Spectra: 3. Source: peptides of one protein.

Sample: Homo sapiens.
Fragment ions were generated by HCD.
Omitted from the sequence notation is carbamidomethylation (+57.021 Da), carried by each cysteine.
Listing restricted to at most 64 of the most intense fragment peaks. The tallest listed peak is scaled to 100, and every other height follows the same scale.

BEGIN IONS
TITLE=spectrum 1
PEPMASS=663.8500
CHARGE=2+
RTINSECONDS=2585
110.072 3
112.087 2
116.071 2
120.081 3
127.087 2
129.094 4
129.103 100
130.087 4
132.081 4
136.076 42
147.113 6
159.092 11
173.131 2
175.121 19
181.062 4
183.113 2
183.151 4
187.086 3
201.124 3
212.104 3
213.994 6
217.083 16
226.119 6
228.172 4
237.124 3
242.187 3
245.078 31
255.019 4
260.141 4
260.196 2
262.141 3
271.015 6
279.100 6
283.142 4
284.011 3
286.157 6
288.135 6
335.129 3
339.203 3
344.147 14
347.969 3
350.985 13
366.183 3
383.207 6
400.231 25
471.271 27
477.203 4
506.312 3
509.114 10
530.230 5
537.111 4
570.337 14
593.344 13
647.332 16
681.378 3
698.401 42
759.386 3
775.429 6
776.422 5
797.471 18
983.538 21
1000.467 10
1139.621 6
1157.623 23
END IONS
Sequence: DEVWVQVAPQR (0.99)
Fragment ions: 175.121 is y1; 400.231 is y3; 471.271 is y4; 570.337 is y5; 698.401 is y6; 797.471 is y7; 983.538 is y8; 245.078 is b2; 344.147 is b3; 530.230 is b4; 286.157 is y2-NH3; 383.207 is y3-NH3; 681.378 is y6-NH3; 217.083 is a2; 112.087 is R-NH3 immonium; 159.092 is W immonium

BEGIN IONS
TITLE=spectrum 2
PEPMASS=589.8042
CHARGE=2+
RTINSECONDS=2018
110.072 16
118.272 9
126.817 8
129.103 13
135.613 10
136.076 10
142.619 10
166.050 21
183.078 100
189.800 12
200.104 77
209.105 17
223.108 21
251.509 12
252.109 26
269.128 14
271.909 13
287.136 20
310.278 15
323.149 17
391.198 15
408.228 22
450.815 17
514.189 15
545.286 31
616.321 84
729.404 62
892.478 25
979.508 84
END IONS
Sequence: AQSYIAHNFK (0.99)
Fragment ions: 408.228 is y3; 545.286 is y4; 616.321 is y5; 729.404 is y6; 892.478 is y7; 979.508 is y8; 200.104 is b2; 287.136 is b3; 129.103 is y1-H2O; 391.198 is y3-NH3; 183.078 is b2-NH3; 269.128 is b3-H2O; 209.105 is internal AH; 252.109 is internal HN; 323.149 is internal AHN; 110.072 is H immonium; 136.076 is Y immonium

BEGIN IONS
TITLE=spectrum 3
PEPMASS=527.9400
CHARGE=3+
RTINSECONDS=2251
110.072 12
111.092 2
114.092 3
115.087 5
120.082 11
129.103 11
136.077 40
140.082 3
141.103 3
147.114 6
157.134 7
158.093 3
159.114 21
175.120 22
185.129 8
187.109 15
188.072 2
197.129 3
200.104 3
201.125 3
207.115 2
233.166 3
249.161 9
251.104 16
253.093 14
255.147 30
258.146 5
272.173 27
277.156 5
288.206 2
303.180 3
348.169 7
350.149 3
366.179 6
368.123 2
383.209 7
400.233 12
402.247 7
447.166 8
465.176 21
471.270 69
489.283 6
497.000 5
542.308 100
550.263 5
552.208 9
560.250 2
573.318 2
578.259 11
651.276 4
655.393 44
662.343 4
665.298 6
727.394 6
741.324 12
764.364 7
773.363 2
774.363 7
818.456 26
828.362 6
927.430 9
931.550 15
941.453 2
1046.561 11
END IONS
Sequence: VSPDHDIYLAAQPR (0.99)
Fragment ions: 175.120 is y1; 272.173 is y2; 400.233 is y3; 471.270 is y4; 542.308 is y5; 655.393 is y6; 818.456 is y7; 931.550 is y8; 1046.561 is y9; 187.109 is b2; 651.276 is b6; 764.364 is b7; 927.430 is b8; 158.093 is y1-NH3; 255.147 is y2-NH3; 383.209 is y3-NH3; 159.114 is a2; 157.134 is internal LA-CO; 185.129 is internal LA; 200.104 is internal AQ; 249.161 is internal IY-CO; 253.093 is internal DH; 277.156 is internal IY; 350.149 is internal PDH; 366.179 is internal HDI; 368.123 is internal DHD; 465.176 is internal PDHD; 578.259 is internal PDHDI; 741.324 is internal PDHDIY; 110.072 is H immonium; 136.077 is Y immonium

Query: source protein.
Kelch repeat and BTB domain-containing protein 7 (KBTBD7, Q8WVZ9).

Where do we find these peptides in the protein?
AQSYIAHNFK (192-201), VSPDHDIYLAAQPR (389-402), DEVWVQVAPQR (665-675).

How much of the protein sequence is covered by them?
35/684 residues (5%).